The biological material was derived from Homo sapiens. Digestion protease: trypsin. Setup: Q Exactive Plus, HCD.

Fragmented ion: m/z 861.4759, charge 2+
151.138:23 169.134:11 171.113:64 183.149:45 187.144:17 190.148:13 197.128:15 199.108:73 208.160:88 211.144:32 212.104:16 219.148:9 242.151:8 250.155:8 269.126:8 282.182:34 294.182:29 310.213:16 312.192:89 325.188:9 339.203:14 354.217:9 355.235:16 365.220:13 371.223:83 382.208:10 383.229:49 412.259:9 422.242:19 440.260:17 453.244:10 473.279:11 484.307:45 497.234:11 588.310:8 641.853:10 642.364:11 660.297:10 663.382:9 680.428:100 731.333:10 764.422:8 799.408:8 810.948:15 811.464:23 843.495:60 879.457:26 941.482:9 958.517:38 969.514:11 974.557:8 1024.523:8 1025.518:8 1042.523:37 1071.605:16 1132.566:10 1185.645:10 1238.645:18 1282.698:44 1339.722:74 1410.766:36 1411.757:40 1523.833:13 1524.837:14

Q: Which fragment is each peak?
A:
y1 +K[+4.0251] 151.138
y2 +G 208.160
y3 +Y 371.223
y4 +L 484.307
y6 +PV 680.428
y7 +Y 843.495
y8 +D 958.517
y9 +I 1071.605
y10 +N 1185.645
y11 +P 1282.698
y11++ 641.853
y12 +G 1339.722
y13 +A 1410.766
y14 +L 1523.833
y15++ +P 810.948
b2 +TP 199.108
b3 +L 312.192
b4 +A 383.229
b9 879.457
b10 +Y 1042.523
b12 +PV 1238.645
y2-H2O 190.148
b3-H2O 294.182
b4-H2O 365.220
b5-H2O 422.242
a2 171.113
a4 355.235
int PV-CO 169.134
int PL-CO 183.149
int PV 197.128
int PL 211.144
int PN 212.104
int LAG 242.151
int GPN 269.126
int PLA 282.182
int PVL 310.213
int PNI 325.188
int PLAG 339.203
int GPNI 382.208
int YPVL 473.279
y13 13C 1411.757
y14 13C 1524.837

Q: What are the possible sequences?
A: TPLAGPNIDYPVLYGK[+4.0251] (confidence 0.99)